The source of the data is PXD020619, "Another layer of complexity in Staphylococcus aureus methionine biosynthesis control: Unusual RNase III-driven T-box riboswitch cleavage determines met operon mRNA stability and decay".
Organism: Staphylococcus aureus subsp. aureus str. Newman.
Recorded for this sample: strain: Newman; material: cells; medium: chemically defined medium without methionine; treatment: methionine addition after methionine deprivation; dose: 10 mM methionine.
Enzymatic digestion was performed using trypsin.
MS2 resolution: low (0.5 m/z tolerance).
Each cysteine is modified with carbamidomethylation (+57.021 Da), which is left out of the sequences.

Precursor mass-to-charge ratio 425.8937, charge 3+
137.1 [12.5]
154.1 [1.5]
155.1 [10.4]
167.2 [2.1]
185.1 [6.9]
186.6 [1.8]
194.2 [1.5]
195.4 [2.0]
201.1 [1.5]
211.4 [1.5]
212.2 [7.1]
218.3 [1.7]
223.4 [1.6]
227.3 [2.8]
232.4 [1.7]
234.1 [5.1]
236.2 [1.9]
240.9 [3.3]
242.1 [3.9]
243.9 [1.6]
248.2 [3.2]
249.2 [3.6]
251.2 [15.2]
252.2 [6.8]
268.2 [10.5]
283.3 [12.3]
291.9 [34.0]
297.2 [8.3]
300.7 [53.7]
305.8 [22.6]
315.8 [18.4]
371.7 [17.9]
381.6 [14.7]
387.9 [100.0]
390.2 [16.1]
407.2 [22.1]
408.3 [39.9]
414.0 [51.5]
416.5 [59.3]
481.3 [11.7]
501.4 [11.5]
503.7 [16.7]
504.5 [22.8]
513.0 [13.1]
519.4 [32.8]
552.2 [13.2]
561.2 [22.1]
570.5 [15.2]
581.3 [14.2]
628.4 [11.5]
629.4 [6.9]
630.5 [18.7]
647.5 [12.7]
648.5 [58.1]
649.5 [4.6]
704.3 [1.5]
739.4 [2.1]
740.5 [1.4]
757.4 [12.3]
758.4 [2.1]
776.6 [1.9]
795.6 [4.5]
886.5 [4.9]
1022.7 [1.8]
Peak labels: 137.1 y1-H2O+ | 155.1 y1+ | 234.1 b3-H2O+ | 305.8 b6-H2O++ | 315.8 y5-H2O++ | 387.9 y9+++ | 390.2 y3+ | 407.2 y10+++ | 481.3 b5+ | 501.4 y4-H2O+ | 513.0 y8++ | 519.4 y4+ | 561.2 b10++ | 581.3 y9++ | 628.4 b6+ | 630.5 y5-H2O+ | 648.5 y5+ | 649.5 y5+ isotope | 739.4 b7-H2O+ | 757.4 b7+ | 758.4 b7+ isotope | 795.6 y6+ | 886.5 b8+
Putative peptide: GGHQTFEEK[+8.0142]VK[+8.0142]
P(correct): 99%
PTMs: a heavy SILAC label on K9 and a heavy SILAC label on K11; Chemical formula: C43[13C]12H86N12[15N]4O18; Calculated mass: 1274.6590 Da; Error: +0.2 ppm; Share of listed intensity explained: 48%; Cleavages seen: 8 of 10; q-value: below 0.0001; Organism: Staphylococcus aureus; Measured neutral mass: 1274.659 Da; Residues whose order the peaks leave open: Q4-T5, K9-V10